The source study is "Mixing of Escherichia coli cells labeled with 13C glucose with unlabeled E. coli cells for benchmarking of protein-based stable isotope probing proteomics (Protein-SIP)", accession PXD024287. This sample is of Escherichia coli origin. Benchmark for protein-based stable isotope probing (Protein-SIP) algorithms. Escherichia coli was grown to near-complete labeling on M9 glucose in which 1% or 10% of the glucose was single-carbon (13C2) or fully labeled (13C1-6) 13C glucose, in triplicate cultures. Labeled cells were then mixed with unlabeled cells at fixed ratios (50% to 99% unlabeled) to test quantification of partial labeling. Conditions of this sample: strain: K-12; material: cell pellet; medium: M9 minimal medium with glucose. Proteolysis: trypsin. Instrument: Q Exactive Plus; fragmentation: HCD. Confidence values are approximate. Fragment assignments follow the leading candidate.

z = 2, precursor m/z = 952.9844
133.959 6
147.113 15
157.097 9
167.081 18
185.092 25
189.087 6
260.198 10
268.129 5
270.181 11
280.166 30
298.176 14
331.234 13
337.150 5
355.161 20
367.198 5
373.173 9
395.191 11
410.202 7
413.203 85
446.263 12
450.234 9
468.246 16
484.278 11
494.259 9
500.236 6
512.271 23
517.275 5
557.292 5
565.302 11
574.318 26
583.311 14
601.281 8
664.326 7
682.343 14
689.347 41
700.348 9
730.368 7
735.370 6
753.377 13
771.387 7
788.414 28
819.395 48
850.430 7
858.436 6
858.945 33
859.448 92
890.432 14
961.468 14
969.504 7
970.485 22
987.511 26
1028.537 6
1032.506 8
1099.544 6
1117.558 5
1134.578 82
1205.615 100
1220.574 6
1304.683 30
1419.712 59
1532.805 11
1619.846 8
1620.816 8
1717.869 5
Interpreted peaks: [(147.113, "y1 +K"), (260.198, "y2 +L"), (331.234, "y3 +A"), (446.263, "y4 +D"), (574.318, "y5 +Q"), (689.347, "y6 +D"), (788.414, "y7 +V"), (859.448, "y8 +A"), (987.511, "y9 +Q"), (494.259, "y9²⁺"), (1134.578, "y10 +F"), (1205.615, "y11 +A"), (1304.683, "y12 +V"), (1419.712, "y13 +D"), (1532.805, "y14 +I"), (858.945, "y16²⁺ +PS"), (189.087, "b2 +TS"), (373.173, "b4 +PS"), (601.281, "b6 +ID"), (700.348, "b7 +V"), (771.387, "b8 +A"), (1117.558, "b11 +FQA"), (557.292, "y5-NH3"), (969.504, "y9-H2O"), (970.485, "y9-NH3"), (850.430, "y16-NH3²⁺"), (268.129, "b3-H2O"), (355.161, "b4-H2O"), (468.246, "b5-H2O"), (682.343, "b7-H2O"), (753.377, "b8-H2O"), (1099.544, "b11-H2O"), (157.097, "SP-CO internal"), (167.081, "SP-H2O internal"), (185.092, "SP internal"), (280.166, "PSI-H2O internal"), (298.176, "PSI internal"), (413.203, "PSID internal"), (512.271, "PSIDV internal"), (583.311, "PSIDVA internal")]
Peptide matches:
#1 TSPSIDVAFQAVDQDALK (99%)
Calculated mass: 1903.9527 Da
Intensity explained: 81%
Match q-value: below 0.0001
Protein: Isoleucine--tRNA ligase (ileS, Q8XA49)
Protein positions: 206-223
Organism: Escherichia coli
Neutral mass: 1903.954 Da
Probable co-eluting peptide: GNPTVEAEVHLEGGFVGMAAAPSGASTGSR (3+), giving y9 819.395, y10 890.432, y11 961.468, y12 1032.506, y14 1220.574